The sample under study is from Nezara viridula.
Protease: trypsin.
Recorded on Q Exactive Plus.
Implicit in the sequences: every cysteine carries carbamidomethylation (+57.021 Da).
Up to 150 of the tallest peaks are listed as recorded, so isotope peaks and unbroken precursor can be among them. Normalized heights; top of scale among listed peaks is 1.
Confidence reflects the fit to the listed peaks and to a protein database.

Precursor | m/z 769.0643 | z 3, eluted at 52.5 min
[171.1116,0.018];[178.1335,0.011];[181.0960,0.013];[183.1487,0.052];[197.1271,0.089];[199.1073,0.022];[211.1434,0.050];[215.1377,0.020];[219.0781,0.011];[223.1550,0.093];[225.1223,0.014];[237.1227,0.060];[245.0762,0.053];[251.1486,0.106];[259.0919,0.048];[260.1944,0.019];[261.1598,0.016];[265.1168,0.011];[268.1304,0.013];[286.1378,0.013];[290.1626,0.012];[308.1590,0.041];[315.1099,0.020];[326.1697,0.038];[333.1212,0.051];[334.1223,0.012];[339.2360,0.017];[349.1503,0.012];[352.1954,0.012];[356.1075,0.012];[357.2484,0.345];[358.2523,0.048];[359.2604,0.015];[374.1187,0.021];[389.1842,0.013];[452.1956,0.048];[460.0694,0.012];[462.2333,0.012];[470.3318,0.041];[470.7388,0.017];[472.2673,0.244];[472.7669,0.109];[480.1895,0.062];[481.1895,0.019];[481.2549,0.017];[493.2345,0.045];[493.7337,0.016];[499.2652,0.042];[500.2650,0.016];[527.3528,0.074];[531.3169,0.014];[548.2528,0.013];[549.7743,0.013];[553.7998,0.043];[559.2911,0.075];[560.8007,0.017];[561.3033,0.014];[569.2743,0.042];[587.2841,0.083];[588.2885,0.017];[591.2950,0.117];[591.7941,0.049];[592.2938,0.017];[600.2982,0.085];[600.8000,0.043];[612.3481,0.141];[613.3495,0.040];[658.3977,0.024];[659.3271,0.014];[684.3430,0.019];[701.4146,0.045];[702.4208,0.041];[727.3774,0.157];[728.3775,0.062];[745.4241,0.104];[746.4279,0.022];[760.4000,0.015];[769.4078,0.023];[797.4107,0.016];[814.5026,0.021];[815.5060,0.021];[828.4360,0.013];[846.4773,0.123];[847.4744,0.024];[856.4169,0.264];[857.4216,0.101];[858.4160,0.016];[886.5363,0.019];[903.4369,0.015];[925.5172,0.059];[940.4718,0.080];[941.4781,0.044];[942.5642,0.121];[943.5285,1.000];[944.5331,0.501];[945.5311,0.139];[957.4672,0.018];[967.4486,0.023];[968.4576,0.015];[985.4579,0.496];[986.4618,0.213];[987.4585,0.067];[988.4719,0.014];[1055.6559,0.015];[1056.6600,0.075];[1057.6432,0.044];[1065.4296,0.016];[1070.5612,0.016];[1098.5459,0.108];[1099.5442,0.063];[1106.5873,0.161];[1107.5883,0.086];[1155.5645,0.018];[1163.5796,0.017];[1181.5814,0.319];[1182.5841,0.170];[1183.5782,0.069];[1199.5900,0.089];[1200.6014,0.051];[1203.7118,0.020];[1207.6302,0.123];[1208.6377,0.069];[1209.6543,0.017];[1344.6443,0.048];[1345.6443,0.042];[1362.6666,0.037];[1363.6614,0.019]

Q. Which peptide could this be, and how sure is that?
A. HITFLDEELTYPTSMGLPLK
Match probability: 99%

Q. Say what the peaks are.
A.
* 260.1944 = y2
* 357.2484 = y3
* 470.3318 = y4
* 527.3528 = y5
* 658.3977 = y6
* 745.4241 = y7
* 846.4773 = y8
* 943.5285 = y9
* 472.2673 = y9^2+
* 1106.5873 = y10
* 553.7998 = y10^2+
* 1207.6302 = y11
* 251.1486 = b2
* 352.1954 = b3
* 499.2652 = b4
* 612.3481 = b5
* 727.3774 = b6
* 856.4169 = b7
* 985.4579 = b8
* 493.2345 = b8^2+
* 1098.5459 = b9
* 549.7743 = b9^2+
* 1199.5900 = b10
* 600.2982 = b10^2+
* 1362.6666 = b11
* 339.2360 = y3-H2O
* 925.5172 = y9-H2O
* 481.2549 = b4-H2O
* 967.4486 = b8-H2O
* 1181.5814 = b10-H2O
* 591.2950 = b10-H2O^2+
* 1344.6443 = b11-H2O
* 223.1550 = a2
* 957.4672 = a8
* 171.1116 = internal GL
* 181.0960 = internal PT-H2O
* 183.1487 = internal LP-CO
* 197.1271 = internal IT-H2O
* 199.1073 = internal PT
* 211.1434 = internal LP
* 215.1377 = internal IT
* 237.1227 = internal TY-CO
* 245.0762 = internal DE
* 259.0919 = internal EE
* 261.1598 = internal FL
* 265.1168 = internal TY
* 268.1304 = internal PTS-H2O
* 286.1378 = internal PTS
* 356.1075 = internal DEE-H2O
* 374.1187 = internal DEE
* 389.1842 = internal SMGL
* 587.2841 = internal PTSMGL
* 358.2523 = y3 isotope
* 472.7669 = y9^2+ isotope
* 493.7337 = b8^2+ isotope
* 500.2650 = b4 isotope
* 588.2885 = internal PTSMGL isotope
* 591.7941 = b10-H2O^2+ isotope
* 592.2938 = b10-H2O^2+ 2nd isotope
* 600.8000 = b10^2+ isotope
* 613.3495 = b5 isotope
* 728.3775 = b6 isotope
* 746.4279 = y7 isotope
* 847.4744 = y8 isotope
* 857.4216 = b7 isotope
* 944.5331 = y9 isotope
* 945.5311 = y9 2nd isotope
* 968.4576 = b8-H2O isotope
* 986.4618 = b8 isotope
* 987.4585 = b8 2nd isotope
* 1099.5442 = b9 isotope
* 1107.5883 = y10 isotope
* 1182.5841 = b10-H2O isotope
* 1183.5782 = b10-H2O 2nd isotope
* 1200.6014 = b10 isotope
* 1208.6377 = y11 isotope
* 1345.6443 = b11-H2O isotope
* 1363.6614 = b11 isotope
Looks chimeric with: MSNFIGAIAVGDLVK (2+), giving b2 219.0781, b3 333.1212, b4 480.1895, y7 701.4146, y8 814.5026, y10 942.5642